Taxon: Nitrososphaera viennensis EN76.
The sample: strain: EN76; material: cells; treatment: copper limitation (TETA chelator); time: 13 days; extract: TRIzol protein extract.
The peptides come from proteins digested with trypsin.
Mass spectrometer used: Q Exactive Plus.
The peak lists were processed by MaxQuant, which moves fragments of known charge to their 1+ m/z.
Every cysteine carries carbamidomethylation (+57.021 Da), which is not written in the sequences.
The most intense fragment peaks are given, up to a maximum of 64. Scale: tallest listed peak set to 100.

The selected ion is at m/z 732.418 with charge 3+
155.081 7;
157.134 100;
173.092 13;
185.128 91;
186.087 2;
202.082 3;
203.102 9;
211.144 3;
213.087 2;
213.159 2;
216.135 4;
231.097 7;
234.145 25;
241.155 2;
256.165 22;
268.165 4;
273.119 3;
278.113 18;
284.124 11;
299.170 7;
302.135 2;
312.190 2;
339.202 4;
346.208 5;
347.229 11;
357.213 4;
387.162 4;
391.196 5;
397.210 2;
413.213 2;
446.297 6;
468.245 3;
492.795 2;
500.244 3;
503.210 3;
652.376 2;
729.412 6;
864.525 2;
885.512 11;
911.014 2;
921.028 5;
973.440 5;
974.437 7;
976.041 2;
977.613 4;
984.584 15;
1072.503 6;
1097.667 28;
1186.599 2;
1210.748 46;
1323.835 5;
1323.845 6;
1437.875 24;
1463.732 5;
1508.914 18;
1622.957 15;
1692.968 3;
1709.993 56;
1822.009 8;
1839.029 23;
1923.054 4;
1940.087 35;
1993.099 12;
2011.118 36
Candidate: ALATESNANIIIVRGPEVLSK
Confidence in the match: high
PTMs: none
Chemical formula: C96H167N27O31
Calculated mass: 2194.2321 Da
Explained intensity: 88%
Organism: Nitrososphaera viennensis
Precursor neutral mass: 2194.232 Da
Stretches of unproven order: A1-L2, G15-E17, S20-K21
Explained peaks:
234.15	y2
347.23	y3
446.30	y4
729.41	y7
885.51	y8
984.58	y9
492.80	y9++
1097.67	y10
1210.75	y11
1323.84	y12
1437.88	y13
1508.91	y14
1622.96	y15
1709.99	y16
1839.03	y17
1940.09	y18
2011.12	y19
185.13	b2
256.17	b3
357.21	b4
216.14	y2-H2O
1692.97	y16-NH3
1822.01	y17-NH3
911.01	y17-H2O++
1923.05	y18-NH3
1993.10	y19-H2O
339.20	b4-H2O
468.25	b5-H2O
157.13	a2
155.08	int GP
173.09	int AT
186.09	int NA
202.08	int SN
203.10	int TE-CO
213.09	int TE-H2O
213.16	int IV
231.10	int TE
273.12	int SNA
284.12	int GPE
299.17	int ANI
302.14	int ATE
387.16	int SNAN
413.21	int NANI